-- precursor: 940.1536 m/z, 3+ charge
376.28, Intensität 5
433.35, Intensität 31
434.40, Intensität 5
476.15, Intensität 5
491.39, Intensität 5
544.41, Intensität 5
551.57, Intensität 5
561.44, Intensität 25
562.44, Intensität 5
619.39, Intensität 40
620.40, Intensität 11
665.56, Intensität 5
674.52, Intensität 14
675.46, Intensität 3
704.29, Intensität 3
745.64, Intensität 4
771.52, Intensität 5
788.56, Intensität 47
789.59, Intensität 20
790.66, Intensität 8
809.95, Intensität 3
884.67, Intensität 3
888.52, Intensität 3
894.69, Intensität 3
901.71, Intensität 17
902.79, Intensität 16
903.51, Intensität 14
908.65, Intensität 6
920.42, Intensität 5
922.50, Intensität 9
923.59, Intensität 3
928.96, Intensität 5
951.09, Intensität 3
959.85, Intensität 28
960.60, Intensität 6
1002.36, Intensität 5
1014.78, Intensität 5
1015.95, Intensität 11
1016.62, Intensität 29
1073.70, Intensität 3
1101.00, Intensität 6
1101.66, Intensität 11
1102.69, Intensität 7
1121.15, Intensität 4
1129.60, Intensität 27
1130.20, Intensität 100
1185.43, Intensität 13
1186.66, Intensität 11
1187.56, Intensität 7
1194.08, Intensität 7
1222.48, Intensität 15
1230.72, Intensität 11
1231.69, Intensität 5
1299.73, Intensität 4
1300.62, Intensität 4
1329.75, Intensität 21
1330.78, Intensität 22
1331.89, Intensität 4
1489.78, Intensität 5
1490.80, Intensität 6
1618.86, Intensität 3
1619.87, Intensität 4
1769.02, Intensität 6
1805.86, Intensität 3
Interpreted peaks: 788.56 (y(5)); 619.39 (b(3)); 433.35 (y(2)); 959.85 (b(15)^2); 1129.60 (b(18)^2); 561.44 (y(3)); 1329.75 (b(10) or y(10)); 789.59 (y(5)+i); 901.71 (y(6)); 1222.48 (b(20)^2); 674.52 (y(4)); 620.40 (b(3)+i); 1230.72 (b(9)); 1015.95 (b(16)^2); 1101.66 (b(8)); 1102.69 (b(8)+i); 376.28 (y(1)); 491.39 (b(2)); 1014.78 (y(7)); 544.41 (y(3)-17); 1231.69 (b(9)+i); 562.44 (y(3)+i); 434.40 (y(2)+i); 771.52 (y(5)-17); 1619.87 (b(12)+i); 888.52 (b(6)); 884.67 (y(6)-17); 1618.86 (b(12)); 675.46 (y(4)+i); 809.95 (b(12)^2)
Candidate peptides:
  (tmt)-NFQPGDNVEVC(cam)EGELINLQGK(tmt) (high)
Calculated mass: 2817.4373 Da
Mass error: +0.6 ppm
Intensity explained: 54%
Cleavages seen: 13 of 20
Taxon: Homo sapiens
Observed mass: 2817.439 Da
Specificity: one end was not made by the enzyme
Residues the ladder does not order: N1-F2, P4-D6, N7-V8, V10-E12, G13-E14

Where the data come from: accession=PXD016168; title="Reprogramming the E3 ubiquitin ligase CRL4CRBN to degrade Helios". The sample is from Homo sapiens. Recorded for this sample: run type: fraction series; strain: Jurkat; material: cells; health: T-cell acute lymphoblastic leukemia cell line; time: 4 hours; tmt channels: vehicle (DMSO) x3, ALV1 1 µM, ALV2 1 µM; fraction: 21. Protease for the digest: trypsin. Data were collected with CID fragmentation on Orbitrap Fusion Lumos. Expect fragment mass errors of up to 0.5 m/z.